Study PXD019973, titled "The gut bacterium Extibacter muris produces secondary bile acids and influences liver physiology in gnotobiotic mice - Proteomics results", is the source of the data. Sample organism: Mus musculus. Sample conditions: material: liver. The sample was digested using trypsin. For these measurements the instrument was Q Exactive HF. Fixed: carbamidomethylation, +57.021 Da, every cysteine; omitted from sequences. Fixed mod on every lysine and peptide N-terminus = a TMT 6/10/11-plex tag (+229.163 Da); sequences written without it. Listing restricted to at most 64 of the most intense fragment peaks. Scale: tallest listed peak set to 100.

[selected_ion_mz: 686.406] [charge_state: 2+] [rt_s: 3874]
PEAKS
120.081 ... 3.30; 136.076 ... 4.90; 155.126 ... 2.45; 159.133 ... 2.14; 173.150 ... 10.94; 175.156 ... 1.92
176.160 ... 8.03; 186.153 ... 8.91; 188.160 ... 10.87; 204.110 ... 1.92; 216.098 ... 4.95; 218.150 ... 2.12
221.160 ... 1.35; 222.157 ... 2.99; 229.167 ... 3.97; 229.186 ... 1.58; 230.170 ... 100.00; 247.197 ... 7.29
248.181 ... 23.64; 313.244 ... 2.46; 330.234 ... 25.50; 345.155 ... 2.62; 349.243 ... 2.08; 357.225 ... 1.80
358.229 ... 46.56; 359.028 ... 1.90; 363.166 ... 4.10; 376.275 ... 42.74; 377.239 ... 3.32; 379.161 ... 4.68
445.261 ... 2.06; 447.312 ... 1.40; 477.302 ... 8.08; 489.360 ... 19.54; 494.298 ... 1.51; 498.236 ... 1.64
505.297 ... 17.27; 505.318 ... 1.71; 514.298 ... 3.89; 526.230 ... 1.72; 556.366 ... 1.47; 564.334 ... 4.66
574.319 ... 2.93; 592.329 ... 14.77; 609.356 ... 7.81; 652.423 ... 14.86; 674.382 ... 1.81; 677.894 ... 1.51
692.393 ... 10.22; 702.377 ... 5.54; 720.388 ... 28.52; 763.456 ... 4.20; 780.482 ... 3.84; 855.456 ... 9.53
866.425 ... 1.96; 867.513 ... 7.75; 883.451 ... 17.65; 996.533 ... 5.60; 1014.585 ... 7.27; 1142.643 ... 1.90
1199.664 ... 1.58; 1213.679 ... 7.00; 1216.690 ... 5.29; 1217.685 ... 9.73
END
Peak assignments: imm(F) = 120.081 | imm(Y) = 136.076 | int(SQ) = 216.098 | whole tag = 230.170 | a1 = 330.234 | int(FSQ-H2O) = 345.155 | b1 = 358.229 | int(FSQ) = 363.166 | y1 = 376.275 | int(SQY) = 379.161 | a2 = 477.302 | y2 = 489.360 | b2 = 505.297 | int(FSQY) = 526.230 | a3 = 564.334 | b3-H2O = 574.319 | b3 = 592.329 | y3 = 652.423 | prec-NH3++ = 677.894 | a4 = 692.393 | b4-H2O = 702.377 | b4 = 720.388 | y4-NH3 = 763.456 | y4 = 780.482 | a5 = 855.456 | b5-NH3 = 866.425 | y5 = 867.513 | b5 = 883.451 | b6 = 996.533 | y6 = 1014.585
Candidate sequences:
  QFSQYIK (99%)
Share of listed intensity explained: 74%
Bond coverage: 6 of 6
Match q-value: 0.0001
From protein: Large ribosomal subunit protein uL18 (Rpl5, P47962)
Position in protein: 222-228
Measured neutral mass: 1370.797 Da
Order not fixed by the main ion series: none